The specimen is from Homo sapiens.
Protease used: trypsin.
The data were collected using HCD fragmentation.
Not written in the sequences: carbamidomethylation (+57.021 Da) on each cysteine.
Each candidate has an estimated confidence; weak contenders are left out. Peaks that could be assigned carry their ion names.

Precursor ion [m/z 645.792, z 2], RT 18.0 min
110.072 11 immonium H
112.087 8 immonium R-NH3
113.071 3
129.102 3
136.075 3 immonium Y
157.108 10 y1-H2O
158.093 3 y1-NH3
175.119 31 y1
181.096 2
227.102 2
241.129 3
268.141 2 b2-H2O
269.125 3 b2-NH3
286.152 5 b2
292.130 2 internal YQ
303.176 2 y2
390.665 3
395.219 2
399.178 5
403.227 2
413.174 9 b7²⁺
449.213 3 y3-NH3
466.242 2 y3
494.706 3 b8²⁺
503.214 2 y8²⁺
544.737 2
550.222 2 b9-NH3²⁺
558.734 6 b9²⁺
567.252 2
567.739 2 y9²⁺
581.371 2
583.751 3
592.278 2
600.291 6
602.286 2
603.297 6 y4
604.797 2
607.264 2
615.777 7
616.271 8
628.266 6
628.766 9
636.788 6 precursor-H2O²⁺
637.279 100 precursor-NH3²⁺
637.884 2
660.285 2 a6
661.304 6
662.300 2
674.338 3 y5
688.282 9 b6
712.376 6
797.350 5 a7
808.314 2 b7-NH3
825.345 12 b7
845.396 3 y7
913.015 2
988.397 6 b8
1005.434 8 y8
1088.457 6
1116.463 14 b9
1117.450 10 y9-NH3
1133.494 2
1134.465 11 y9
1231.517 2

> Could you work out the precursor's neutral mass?
Mass (neutral) 1289.569 Da, computed as (m/z − 1.00728) × 2.

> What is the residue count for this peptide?
10 residues in total.

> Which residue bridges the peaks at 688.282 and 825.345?
The spacing comes out at 137.063. That corresponds to histidine (H), residue mass 137.059.

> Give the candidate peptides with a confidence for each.
RECGNAHYQR - high

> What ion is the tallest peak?
mz=637.279; ion=precursor-NH3²⁺; description=the whole peptide after loss of ammonia

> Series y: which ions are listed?
y1, y2, y3, y4, y5, y7, y8 and y9.

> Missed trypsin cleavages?
Yes, 1: after R1.